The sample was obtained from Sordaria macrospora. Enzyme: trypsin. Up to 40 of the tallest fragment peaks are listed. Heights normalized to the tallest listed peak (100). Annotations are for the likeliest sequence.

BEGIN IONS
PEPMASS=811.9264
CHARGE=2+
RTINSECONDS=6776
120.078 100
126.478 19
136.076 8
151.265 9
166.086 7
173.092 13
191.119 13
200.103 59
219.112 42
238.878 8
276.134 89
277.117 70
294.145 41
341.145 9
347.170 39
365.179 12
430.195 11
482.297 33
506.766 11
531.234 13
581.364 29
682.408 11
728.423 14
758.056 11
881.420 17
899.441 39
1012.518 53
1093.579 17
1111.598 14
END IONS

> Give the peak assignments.
120.078,imm F
166.086,y1+
173.092,b2+
191.119,internal FA-CO
200.103,internal AQ
219.112,internal FA
276.134,y2-H2O+
277.117,y2-NH3+
294.145,y2+
347.170,y3-H2O+
365.179,y3+
430.195,b4+
482.297,internal PLSAL
531.234,b5+
581.364,internal PLSALV
881.420,b9-H2O+
899.441,b9+
1012.518,b10+
1093.579,b11-H2O+
1111.598,b11+

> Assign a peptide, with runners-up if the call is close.
1) TAEQTPLSALVFAQF - 99%

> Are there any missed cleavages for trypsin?
Missed cleavages: none.

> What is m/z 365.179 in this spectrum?
Assignment for m/z 365.179: y3+, i.e. the last 3 residues (AQF), charge 1+.

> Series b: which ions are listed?
b2, b4, b5, b9, b10 and b11.